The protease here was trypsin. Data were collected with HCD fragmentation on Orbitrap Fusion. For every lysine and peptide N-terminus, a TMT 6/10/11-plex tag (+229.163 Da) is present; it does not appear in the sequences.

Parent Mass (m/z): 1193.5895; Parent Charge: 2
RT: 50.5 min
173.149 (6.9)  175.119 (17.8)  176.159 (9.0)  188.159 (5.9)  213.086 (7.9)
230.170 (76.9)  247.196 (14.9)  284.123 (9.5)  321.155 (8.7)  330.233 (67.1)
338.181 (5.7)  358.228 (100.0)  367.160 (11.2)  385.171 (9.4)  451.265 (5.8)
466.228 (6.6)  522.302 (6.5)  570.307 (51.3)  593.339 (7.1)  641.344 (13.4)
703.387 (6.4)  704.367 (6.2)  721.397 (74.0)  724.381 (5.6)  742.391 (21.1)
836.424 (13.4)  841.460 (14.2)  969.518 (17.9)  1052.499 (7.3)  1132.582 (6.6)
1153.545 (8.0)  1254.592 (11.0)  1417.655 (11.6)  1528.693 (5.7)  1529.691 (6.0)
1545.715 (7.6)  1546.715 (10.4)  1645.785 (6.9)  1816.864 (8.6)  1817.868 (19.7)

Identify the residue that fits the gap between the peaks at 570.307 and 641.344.
Gap of 71.037 observed, consistent with residue mass 71.037 for alanine (A).

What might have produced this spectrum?
QPDATVQYTTSEDQAALYR
Estimated probability: 0.99

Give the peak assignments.
b1	358.228
intact tag	230.170
y6	721.397
a1	330.233
b3	570.307
b5	742.391
b7	969.518
y1	175.119
b6	841.460
b4	641.344
y7	836.424
y12	1417.655
y11	1254.592
y13 iso1	1546.715
internal PDA	284.123
internal PDAT	385.171
y2-17	321.155
y16	1816.864
y10	1153.545
internal PD	213.086
y13	1545.715
y9	1052.499
y5	593.339
b8	1132.582
y4	522.302
y6-17	704.367
y13-17 iso1	1529.691
y3	451.265
y2	338.181
y13-17	1528.693
b5-18	724.381

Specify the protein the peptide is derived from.
Peroxisomal multifunctional enzyme type 2 (Mfe2, Q9VXJ0), residues 474 to 492.

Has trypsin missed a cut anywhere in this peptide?
None.